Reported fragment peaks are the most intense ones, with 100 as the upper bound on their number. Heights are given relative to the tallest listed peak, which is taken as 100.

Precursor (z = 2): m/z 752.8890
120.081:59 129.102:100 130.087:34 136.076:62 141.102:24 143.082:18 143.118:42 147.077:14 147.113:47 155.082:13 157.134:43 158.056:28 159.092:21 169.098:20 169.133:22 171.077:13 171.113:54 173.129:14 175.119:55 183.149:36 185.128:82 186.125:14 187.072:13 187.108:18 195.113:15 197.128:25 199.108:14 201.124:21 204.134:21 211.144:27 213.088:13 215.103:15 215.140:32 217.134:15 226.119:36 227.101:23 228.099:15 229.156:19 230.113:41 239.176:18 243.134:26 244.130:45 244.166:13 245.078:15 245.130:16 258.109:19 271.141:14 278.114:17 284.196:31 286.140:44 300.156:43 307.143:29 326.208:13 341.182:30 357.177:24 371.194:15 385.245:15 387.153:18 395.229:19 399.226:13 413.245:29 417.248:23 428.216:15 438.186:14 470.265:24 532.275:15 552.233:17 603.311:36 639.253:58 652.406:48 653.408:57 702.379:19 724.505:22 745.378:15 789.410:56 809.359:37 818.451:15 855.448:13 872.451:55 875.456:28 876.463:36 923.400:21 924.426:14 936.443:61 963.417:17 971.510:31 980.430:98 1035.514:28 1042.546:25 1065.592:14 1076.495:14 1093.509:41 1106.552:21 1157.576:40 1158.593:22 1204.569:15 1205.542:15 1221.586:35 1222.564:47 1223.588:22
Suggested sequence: IAVDAVM(ox)SVADLER
Confidence: 0.99
Modified residues: oxidation on M7 | Calculated mass: 1503.7603 Da | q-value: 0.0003
Assignments: 157.134 is a2+, 175.119 is y1+, 185.128 is b2+, 284.196 is b3+, 399.226 is b4+, 417.248 is y3+, 470.265 is b5+, 532.275 is y4+, 603.311 is y5+, 702.379 is y6+, 789.410 is y7+, 872.451 is y8-CH4SO+, 936.443 is y8+, 1035.514 is y9+, 1106.552 is y10+, 1157.576 is y11-CH4SO+, 1204.569 is y11-NH3+, 1221.586 is y11+

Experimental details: The sample originates from Sporothrix sp. Digested with trypsin. Acquired on Orbitrap Exploris 480 with HCD.